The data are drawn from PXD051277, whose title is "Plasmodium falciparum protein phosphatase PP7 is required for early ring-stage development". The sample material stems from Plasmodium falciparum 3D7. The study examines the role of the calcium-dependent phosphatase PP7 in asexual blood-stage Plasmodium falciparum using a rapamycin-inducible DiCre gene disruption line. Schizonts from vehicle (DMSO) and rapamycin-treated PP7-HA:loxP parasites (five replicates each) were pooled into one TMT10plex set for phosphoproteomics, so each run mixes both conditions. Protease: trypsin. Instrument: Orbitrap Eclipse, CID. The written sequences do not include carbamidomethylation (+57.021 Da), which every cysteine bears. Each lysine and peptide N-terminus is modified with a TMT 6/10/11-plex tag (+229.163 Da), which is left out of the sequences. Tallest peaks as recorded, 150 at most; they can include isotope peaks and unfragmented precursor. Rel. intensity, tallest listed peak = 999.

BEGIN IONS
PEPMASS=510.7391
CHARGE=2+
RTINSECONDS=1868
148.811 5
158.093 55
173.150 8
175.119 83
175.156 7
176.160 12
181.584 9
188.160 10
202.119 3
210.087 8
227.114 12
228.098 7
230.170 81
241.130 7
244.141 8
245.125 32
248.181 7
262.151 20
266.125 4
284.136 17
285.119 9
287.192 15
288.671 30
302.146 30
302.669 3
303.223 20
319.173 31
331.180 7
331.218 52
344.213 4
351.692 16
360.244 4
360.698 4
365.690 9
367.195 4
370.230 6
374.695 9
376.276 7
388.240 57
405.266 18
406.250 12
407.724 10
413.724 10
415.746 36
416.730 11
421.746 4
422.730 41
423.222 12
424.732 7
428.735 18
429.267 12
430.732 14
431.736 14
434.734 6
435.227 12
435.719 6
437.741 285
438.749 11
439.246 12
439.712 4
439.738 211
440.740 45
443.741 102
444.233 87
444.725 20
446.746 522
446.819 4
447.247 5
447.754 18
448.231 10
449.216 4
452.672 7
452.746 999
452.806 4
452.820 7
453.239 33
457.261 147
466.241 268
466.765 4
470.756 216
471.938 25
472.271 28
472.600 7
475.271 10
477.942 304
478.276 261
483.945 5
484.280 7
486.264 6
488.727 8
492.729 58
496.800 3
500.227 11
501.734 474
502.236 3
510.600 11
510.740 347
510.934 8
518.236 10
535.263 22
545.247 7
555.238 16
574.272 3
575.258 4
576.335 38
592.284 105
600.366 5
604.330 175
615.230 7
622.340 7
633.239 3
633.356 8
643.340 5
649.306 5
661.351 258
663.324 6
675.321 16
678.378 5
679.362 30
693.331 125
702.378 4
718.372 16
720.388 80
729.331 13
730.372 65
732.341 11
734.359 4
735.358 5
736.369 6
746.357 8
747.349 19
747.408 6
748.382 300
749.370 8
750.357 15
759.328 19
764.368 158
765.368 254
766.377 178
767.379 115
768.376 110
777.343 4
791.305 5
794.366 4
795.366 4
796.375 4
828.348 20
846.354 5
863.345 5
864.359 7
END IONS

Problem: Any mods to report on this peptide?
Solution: Yes, namely phosphorylation on S3.

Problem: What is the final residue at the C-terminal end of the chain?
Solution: R, arginine.

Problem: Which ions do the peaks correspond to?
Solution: 175.119 [y1] | 262.151 [y2] | 319.173 [y3] | 466.241 [y4] | 633.239 [y5] | 331.218 [b1] | 388.240 [b2] | 555.238 [b3] | 759.328 [b5] | 846.354 [b6] | 158.093 [y1-NH3] | 244.141 [y2-H2O] | 245.125 [y2-NH3] | 302.146 [y3-NH3] | 448.231 [y4-H2O] | 449.216 [y4-NH3] | 535.263 [y5-H3PO4] | 615.230 [y5-H2O] | 592.284 [y6-H3PO4] | 370.230 [b2-H2O] | 457.261 [b3-H3PO4] | 604.330 [b4-H3PO4] | 661.351 [b5-H3PO4] | 748.382 [b6-H3PO4] | 828.348 [b6-H2O] | 303.223 [a1] | 360.244 [a2] | 501.734 [precursor-H2O²⁺] | 510.740 [precursor²⁺] | 230.170 [intact tag] | 502.236 [precursor-H2O²⁺ iso1]

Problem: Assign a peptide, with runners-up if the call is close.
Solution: TGS[Phospho]FGSR (0.99)

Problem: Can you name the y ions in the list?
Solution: y1, y2, y3, y4 and y5.

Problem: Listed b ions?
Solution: b1, b2, b3, b5 and b6.

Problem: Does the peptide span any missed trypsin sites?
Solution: No.